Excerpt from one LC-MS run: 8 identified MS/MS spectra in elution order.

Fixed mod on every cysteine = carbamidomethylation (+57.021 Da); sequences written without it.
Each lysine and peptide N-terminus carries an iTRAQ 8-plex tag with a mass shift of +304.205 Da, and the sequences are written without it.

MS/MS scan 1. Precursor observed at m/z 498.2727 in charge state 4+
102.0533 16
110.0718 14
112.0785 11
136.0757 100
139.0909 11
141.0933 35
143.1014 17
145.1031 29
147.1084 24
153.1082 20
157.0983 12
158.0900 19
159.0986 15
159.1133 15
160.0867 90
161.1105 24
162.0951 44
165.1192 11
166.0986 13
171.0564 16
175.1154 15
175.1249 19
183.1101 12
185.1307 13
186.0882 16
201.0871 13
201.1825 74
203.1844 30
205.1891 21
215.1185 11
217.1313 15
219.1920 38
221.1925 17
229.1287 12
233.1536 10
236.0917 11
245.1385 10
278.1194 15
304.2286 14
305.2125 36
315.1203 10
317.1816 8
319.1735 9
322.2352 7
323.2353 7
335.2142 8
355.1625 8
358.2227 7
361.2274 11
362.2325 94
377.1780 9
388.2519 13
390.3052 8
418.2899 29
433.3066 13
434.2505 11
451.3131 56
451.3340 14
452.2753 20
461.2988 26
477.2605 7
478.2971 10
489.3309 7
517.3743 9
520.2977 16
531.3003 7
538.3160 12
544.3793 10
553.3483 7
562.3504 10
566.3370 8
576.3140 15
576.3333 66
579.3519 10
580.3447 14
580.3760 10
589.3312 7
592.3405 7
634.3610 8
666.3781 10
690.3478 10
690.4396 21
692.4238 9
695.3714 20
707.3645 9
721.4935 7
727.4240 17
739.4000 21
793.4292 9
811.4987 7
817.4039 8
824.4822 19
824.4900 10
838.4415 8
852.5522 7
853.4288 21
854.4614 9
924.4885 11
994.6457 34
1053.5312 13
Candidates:
  GVDYNAEIPFEK	99%
Peaks accounted for:
| m/z | ion |
|---|---|
| 102.0533 | immonium E |
| 136.0757 | immonium Y |
| 305.2125 | tag ion |
| 362.2325 | b1+ |
| 433.3066 | a2+ |
| 451.3131 | y1+ |
| 461.2988 | b2+ |
| 562.3504 | y2-H2O+ |
| 576.3333 | b3+ |
| 727.4240 | y3+ |
| 739.4000 | b4+ |
| 824.4822 | y4+ |
| 853.4288 | b5+ |
| 924.4885 | b6+ |
| 1053.5312 | b7+ |

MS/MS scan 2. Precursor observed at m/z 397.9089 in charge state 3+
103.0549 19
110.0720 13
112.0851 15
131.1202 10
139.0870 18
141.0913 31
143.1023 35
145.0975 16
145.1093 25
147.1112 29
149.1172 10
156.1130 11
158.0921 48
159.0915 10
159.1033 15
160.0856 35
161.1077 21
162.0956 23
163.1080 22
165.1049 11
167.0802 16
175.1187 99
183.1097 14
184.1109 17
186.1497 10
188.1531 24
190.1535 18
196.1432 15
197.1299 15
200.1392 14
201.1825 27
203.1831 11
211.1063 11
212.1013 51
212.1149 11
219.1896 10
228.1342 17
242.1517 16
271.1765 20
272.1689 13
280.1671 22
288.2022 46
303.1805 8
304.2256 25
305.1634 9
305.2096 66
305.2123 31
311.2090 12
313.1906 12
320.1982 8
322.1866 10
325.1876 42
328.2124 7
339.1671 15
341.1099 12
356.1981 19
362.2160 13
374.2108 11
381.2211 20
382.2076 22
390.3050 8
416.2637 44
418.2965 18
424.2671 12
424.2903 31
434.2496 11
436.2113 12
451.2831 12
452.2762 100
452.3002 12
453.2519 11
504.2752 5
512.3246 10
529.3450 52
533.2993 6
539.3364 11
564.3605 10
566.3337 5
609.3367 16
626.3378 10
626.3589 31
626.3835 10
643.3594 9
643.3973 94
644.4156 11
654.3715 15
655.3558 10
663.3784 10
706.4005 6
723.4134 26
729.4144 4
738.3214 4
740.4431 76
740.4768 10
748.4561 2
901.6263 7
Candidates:
  FPNLQLR	99%
Peaks accounted for:
| m/z | ion |
|---|---|
| 158.0921 | y1-NH3+ |
| 175.1187 | y1+ |
| 271.1765 | y2-NH3+ |
| 288.2022 | y2+ |
| 305.2123 | tag ion |
| 325.1876 | internal PNL |
| 362.2160 | y6-NH3++ |
| 416.2637 | y3+ |
| 424.2903 | a1+ |
| 452.2762 | b1+ |
| 512.3246 | y4-NH3+ |
| 529.3450 | y4+ |
| 566.3337 | internal PNLQL |
| 626.3589 | y5-NH3+ |
| 643.3973 | y5+ |
| 663.3784 | b3+ |
| 723.4134 | y6-NH3+ |
| 740.4431 | y6+ |

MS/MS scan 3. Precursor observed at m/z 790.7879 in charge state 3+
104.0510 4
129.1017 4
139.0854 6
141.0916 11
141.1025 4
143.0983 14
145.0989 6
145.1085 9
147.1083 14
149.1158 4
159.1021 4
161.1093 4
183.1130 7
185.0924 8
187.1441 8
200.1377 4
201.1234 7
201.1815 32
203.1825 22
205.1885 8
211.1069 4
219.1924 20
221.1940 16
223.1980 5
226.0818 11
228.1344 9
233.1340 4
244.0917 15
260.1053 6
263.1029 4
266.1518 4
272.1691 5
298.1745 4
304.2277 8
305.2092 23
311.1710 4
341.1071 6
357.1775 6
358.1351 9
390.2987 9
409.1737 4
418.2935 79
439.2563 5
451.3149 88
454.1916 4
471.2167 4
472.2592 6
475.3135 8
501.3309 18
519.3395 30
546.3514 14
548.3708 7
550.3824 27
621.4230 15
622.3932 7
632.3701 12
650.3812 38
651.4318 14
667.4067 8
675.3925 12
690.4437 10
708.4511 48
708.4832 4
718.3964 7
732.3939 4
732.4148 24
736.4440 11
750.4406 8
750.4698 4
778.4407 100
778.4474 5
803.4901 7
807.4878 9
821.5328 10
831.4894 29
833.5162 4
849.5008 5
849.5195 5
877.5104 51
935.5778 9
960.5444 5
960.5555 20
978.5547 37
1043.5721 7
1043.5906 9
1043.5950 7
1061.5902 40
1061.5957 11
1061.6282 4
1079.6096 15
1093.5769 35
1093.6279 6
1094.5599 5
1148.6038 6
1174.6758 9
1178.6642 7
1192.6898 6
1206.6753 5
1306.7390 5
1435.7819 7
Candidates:
  LTMQVTTLNENLGTVK	99%
Peaks accounted for:
| m/z | ion |
|---|---|
| 104.0510 | immonium M |
| 183.1130 | internal VT-H2O |
| 200.1377 | internal QV-CO |
| 201.1234 | internal VT |
| 226.0818 | internal NE-H2O |
| 228.1344 | internal QV |
| 244.0917 | internal NE |
| 260.1053 | internal MQ |
| 305.2092 | tag ion |
| 357.1775 | internal LNE |
| 358.1351 | internal NEN |
| 390.2987 | a1+ |
| 418.2935 | b1+ |
| 451.3149 | y1+ |
| 471.2167 | internal LNEN |
| 501.3309 | b2-H2O+ |
| 519.3395 | b2+ |
| 550.3824 | y2+ |
| 622.3932 | a3+ |
| 632.3701 | b3-H2O+ |
| 650.3812 | b3+ |
| 651.4318 | y3+ |
| 690.4437 | y4-H2O+ |
| 708.4511 | y4+ |
| 750.4406 | a4+ |
| 778.4407 | b4+ |
| 821.5328 | y5+ |
| 877.5104 | b5+ |
| 935.5778 | y6+ |
| 960.5444 | b6-H2O+ |
| 978.5547 | b6+ |
| 1061.5957 | b7-H2O+ |
| 1079.6096 | b7+ |
| 1174.6758 | b8-H2O+ |
| 1178.6642 | y8+ |
| 1192.6898 | b8+ |
| 1306.7390 | b9+ |
| 1435.7819 | b10+ |

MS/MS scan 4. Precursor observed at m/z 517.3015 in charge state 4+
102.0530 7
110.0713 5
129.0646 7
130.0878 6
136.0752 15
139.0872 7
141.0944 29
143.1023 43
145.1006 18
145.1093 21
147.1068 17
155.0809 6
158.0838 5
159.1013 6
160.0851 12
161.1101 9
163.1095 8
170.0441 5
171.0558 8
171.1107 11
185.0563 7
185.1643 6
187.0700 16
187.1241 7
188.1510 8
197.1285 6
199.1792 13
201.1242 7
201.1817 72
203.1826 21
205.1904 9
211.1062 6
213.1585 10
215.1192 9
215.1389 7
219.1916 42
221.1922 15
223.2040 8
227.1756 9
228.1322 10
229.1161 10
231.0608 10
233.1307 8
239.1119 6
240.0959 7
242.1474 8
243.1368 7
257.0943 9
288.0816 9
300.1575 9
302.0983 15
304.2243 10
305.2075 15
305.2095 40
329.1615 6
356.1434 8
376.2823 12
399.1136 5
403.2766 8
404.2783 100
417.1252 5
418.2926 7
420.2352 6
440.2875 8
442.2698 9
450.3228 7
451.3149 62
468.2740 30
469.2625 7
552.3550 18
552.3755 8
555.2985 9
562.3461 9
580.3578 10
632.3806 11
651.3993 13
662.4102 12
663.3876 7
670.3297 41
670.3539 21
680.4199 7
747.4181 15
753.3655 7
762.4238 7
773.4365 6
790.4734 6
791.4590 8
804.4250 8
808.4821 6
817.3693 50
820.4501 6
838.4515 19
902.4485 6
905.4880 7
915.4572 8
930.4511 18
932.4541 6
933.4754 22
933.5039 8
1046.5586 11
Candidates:
  VLDDGELLVQQTK	99%
Peaks accounted for:
| m/z | ion |
|---|---|
| 102.0530 | immonium E |
| 288.0816 | internal DDG |
| 302.0983 | internal DGE |
| 305.2095 | tag ion |
| 376.2823 | a1+ |
| 404.2783 | b1+ |
| 417.1252 | internal DDGE |
| 451.3149 | y1+ |
| 552.3550 | y2+ |
| 632.3806 | b3+ |
| 651.3993 | y9-H2O++ |
| 662.4102 | y3-H2O+ |
| 663.3876 | y3-NH3+ |
| 680.4199 | y3+ |
| 747.4181 | b4+ |
| 790.4734 | y4-H2O+ |
| 791.4590 | y4-NH3+ |
| 804.4250 | b5+ |
| 808.4821 | y4+ |
| 905.4880 | a6+ |
| 915.4572 | b6-H2O+ |
| 933.4754 | b6+ |
| 1046.5586 | b7+ |

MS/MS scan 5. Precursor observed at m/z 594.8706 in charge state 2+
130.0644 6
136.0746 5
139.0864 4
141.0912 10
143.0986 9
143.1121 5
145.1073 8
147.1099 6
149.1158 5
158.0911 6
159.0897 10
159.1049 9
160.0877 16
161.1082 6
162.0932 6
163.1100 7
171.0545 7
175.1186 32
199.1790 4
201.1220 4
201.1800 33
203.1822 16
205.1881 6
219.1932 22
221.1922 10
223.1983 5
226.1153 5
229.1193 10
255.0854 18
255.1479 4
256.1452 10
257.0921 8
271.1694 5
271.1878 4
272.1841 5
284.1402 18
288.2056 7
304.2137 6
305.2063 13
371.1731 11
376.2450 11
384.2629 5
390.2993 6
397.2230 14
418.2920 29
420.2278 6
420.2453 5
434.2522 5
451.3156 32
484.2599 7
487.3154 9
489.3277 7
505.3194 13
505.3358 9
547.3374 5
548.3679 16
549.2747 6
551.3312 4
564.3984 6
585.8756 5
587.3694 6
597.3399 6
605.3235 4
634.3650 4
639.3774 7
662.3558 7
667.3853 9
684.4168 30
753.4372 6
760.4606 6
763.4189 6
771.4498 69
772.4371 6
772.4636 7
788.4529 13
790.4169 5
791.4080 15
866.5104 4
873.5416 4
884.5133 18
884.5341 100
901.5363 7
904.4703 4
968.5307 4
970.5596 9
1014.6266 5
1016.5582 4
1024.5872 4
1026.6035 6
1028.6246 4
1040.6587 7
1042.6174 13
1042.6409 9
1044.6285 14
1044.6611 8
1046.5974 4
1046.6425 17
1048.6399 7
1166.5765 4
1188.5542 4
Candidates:
  ISPWLLR	99%
Peaks accounted for:
| m/z | ion |
|---|---|
| 158.0911 | y1-NH3+ |
| 159.0897 | immonium W |
| 175.1186 | y1+ |
| 288.2056 | y2+ |
| 371.1731 | internal SPW |
| 384.2629 | y3-NH3+ |
| 390.2993 | a1+ |
| 397.2230 | internal PWL |
| 418.2920 | b1+ |
| 487.3154 | b2-H2O+ |
| 505.3358 | b2+ |
| 585.8756 | parent-H2O++ |
| 587.3694 | y4+ |
| 667.3853 | y5-NH3+ |
| 684.4168 | y5+ |
| 753.4372 | y6-H2O+ |
| 760.4606 | a4+ |
| 771.4498 | y6+ |
| 788.4529 | b4+ |
| 901.5363 | b5+ |
| 1014.6266 | b6+ |

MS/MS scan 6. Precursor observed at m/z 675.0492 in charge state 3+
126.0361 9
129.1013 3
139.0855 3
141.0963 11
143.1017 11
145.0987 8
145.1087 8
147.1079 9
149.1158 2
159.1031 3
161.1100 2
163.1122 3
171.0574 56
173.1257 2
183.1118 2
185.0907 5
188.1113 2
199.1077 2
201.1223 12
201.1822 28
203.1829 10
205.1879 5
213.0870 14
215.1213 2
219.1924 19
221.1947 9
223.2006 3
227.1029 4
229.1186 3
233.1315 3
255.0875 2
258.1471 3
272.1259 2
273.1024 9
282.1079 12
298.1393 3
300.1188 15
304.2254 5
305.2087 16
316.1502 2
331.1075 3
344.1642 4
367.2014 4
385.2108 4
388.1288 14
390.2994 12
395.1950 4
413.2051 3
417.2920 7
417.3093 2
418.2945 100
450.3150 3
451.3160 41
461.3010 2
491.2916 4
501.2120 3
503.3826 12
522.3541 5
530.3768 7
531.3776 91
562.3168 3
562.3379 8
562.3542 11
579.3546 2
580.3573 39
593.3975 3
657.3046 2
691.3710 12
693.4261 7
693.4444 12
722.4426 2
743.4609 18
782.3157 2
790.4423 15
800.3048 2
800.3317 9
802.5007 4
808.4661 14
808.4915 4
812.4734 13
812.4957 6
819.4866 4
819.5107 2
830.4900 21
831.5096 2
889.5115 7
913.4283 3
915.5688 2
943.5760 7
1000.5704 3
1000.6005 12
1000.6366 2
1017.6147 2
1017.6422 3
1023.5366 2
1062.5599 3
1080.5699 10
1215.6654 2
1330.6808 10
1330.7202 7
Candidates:
  WAEVVLSDPEAAK	90%
Peaks accounted for:
| m/z | ion |
|---|---|
| 451.3160 | y1+ |
| 491.2916 | b1+ |
| 522.3541 | y2+ |
| 562.3379 | b2+ |
| 593.3975 | y3+ |
| 691.3710 | b3+ |
| 722.4426 | y4+ |
| 790.4423 | b4+ |
| 819.4866 | y5+ |
| 889.5115 | b5+ |

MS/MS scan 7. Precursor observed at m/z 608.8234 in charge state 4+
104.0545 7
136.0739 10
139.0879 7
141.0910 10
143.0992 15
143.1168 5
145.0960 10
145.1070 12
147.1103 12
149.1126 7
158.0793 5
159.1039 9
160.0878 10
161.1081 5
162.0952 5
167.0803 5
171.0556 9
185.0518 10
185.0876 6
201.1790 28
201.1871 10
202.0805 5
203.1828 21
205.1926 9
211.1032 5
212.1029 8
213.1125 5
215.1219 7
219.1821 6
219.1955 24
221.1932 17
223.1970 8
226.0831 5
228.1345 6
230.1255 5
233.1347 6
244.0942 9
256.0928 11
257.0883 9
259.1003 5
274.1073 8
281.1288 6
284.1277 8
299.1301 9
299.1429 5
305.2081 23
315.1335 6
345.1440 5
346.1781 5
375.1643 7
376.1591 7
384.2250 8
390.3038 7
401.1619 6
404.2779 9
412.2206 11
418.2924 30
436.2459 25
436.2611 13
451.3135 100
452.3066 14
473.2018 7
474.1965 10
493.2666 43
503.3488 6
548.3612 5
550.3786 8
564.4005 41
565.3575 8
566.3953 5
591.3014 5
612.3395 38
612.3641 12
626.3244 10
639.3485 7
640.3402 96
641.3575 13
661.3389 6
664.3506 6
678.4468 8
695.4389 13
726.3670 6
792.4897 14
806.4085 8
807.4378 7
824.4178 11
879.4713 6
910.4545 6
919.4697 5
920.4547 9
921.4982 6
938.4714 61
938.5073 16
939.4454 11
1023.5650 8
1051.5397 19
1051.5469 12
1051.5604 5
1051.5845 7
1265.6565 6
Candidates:
  MGFPSNIVDSAAENMIK	99%
Peaks accounted for:
| m/z | ion |
|---|---|
| 104.0545 | immonium M |
| 436.2459 | b1+ |
| 451.3135 | y1+ |
| 493.2666 | b2+ |
| 564.4005 | y2+ |
| 612.3395 | a3+ |
| 640.3402 | b3+ |
| 695.4389 | y3+ |
| 806.4085 | b5-H2O+ |
| 824.4178 | b5+ |
| 920.4547 | b6-H2O+ |
| 921.4982 | y5-NH3+ |
| 938.4714 | b6+ |
| 1051.5604 | b7+ |
| 1265.6565 | b9+ |

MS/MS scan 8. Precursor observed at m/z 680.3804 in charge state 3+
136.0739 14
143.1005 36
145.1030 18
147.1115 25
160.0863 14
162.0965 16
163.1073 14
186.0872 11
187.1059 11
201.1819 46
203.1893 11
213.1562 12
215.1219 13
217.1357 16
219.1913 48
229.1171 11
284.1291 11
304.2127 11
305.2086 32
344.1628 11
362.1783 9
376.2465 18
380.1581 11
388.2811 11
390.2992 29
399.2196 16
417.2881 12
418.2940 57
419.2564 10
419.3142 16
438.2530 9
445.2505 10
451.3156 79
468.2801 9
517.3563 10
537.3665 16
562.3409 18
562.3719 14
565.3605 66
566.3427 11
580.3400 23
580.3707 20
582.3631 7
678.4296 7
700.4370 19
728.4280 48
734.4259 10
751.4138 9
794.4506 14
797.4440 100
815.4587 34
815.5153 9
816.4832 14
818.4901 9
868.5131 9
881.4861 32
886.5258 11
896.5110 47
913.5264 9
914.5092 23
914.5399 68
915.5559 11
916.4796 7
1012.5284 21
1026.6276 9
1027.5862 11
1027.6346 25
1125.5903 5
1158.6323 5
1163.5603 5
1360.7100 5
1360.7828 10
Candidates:
  LFYSVLMSDVEK	99%
Peaks accounted for:
| m/z | ion |
|---|---|
| 136.0739 | immonium Y |
| 187.1059 | internal SV |
| 229.1171 | internal VE |
| 390.2992 | a1+ |
| 418.2940 | b1+ |
| 451.3156 | y1+ |
| 537.3665 | a2+ |
| 562.3409 | y2-H2O+ |
| 565.3605 | b2+ |
| 580.3707 | y2+ |
| 700.4370 | a3+ |
| 728.4280 | b3+ |
| 794.4506 | y4+ |
| 797.4440 | b4-H2O+ |
| 815.4587 | b4+ |
| 881.4861 | y5+ |
| 886.5258 | a5+ |
| 896.5110 | b5-H2O+ |
| 914.5399 | b5+ |
| 1012.5284 | y6+ |
| 1125.5903 | y7+ |
| 1158.6323 | b7+ |
| 1360.7100 | b9+ |

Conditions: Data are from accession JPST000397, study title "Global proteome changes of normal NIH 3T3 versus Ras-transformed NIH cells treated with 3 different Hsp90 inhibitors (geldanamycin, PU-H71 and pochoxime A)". Taxon: Mus musculus. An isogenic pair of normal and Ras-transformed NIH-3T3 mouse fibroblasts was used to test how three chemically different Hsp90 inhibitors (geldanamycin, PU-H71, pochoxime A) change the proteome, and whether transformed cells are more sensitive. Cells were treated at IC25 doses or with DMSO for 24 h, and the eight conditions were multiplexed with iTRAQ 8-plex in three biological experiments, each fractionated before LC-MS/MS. Experimental condition: material: cultured fibroblast cells; time: 24 h treatment; medium: DMEM with 10% fetal bovine serum; mixed in run: normal NIH-3T3 and Ras-transformed NIH-3T3 cells treated with vehicle (DMSO), geldanamycin, PU-H71 or pochoxime A. The sample was digested using trypsin. Analysis was carried out on TripleTOF 5600.